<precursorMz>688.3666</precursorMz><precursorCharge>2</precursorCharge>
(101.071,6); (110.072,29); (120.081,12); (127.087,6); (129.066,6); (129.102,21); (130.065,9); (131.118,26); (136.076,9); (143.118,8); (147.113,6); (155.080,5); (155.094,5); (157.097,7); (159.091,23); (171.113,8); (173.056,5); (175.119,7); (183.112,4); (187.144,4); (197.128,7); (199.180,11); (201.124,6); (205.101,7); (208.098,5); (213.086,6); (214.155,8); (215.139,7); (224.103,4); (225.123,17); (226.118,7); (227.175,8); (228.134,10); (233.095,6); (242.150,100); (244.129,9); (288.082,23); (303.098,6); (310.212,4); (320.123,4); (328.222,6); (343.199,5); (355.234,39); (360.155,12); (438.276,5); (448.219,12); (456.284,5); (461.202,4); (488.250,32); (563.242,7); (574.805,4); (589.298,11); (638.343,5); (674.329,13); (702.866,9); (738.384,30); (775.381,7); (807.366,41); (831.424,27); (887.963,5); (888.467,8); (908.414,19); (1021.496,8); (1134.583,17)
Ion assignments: 320.123 y2+, 448.219 y3+, 563.242 y4+, 807.366 y6+, 908.414 y7+, 1021.496 y8+, 1134.583 y9+, 242.150 b2+, 355.234 b3+, 225.123 b2-NH3+, 214.155 a2+, 310.212 int LLT-H2O, 328.222 int LLT, 360.155 int PFD, 456.284 int QLLT, 461.202 int TPFD, 488.250 int PFDK, 674.329 int PFDKW, 101.071 immonium Q, 120.081 immonium F, 159.091 immonium W
Rank 1: LQLLTPFDKWD
How sure: 99%
PTMs: none
Chemical formula: C66H98N14O18
Monoisotopic mass: 1374.7184 Da
Precursor mass error: +0.2 ppm
Protein match: Aconitate hydratase, mitochondrial (PSYICH_LOCUS15597, A0A9P0GMS2)
Cleavage: one end was not made by the enzyme
Order taken from the database: L1-Q2, P6-F7, W10-D11

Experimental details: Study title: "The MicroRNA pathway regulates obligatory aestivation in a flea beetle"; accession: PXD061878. Sample from Psylliodes chrysocephalus. Conditions of this sample: material: whole body, adult females (pool of 4). Protease used: trypsin. Mass spectrometer: Q Exactive. Fragmentation method: HCD.